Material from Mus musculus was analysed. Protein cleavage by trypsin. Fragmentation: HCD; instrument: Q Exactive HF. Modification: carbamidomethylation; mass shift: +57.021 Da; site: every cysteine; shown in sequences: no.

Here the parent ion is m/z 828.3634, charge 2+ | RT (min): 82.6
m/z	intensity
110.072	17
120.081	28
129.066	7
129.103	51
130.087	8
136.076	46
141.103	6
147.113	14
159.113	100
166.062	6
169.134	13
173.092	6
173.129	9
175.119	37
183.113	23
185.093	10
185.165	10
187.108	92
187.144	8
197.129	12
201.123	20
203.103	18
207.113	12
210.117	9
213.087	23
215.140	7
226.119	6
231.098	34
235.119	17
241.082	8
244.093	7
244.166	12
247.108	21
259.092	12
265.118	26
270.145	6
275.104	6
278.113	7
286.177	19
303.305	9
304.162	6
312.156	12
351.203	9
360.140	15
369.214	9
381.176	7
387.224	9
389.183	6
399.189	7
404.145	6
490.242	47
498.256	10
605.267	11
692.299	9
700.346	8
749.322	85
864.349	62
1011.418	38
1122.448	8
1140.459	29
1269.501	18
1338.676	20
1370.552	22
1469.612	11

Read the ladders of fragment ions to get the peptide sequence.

The precursor at m/z 828.3634 with charge 2+ has a neutral mass of 1654.712 Da.

y ladder (C-terminus first), start = water + proton (19.018):
y1 175.119: +156.101 = R
y2 304.162: +129.043 = E
y3 490.242: +186.080 = W
y4 605.267: +115.025 = D
y5 692.299: +87.032 = S
y6 749.322: +57.023 = G
y7 864.349: +115.027 = tentatively D
y8 1011.418: +147.069 = F
y9 1140.459: +129.041 = E
y10 1269.501: +129.042 = E
y11 1370.552: +101.051 = T
y12 1469.612: +99.060 = V
The whole peptide (MH+) lies 186.11 above the last y ion, matching possibly S + V

b series (read from the N-terminus; start 1.007, a proton):
b2 187.108: +186.101 = possibly S + V
b3 286.177: +99.069 = V
b4 387.224: +101.047 = T

Sequence with mass gaps: <gap 186.101>VTEEF<gap 115.027>GSDWER.

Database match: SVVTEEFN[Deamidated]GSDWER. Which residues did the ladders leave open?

SV weighs 186.100, for the gap of 186.101.
N[Deamidated] weighs 115.027, for the gap of 115.027.
Whole peptide: calculated 1654.711 Da, measured 1654.712.

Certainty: confident, 99%
Matched peaks: 120.081 -> immonium F, 159.113 -> a2, 173.129 -> int VT-CO, 175.119 -> y1, 183.113 -> int VT-H2O, 187.108 -> b2, 201.123 -> int VT, 203.103 -> int TE-CO, 213.087 -> int TE-H2O, 231.098 -> int TE, 241.082 -> int EE-H2O, 259.092 -> int EE, 286.177 -> b3, 304.162 -> y2, 360.140 -> int TEE, 369.214 -> b4-H2O, 387.224 -> b4, 490.242 -> y3, 498.256 -> b5-H2O, 605.267 -> y4, 692.299 -> y5, 749.322 -> y6, 864.349 -> y7, 1011.418 -> y8, 1122.448 -> y9-H2O, 1140.459 -> y9, 1269.501 -> y10, 1370.552 -> y11, 1469.612 -> y12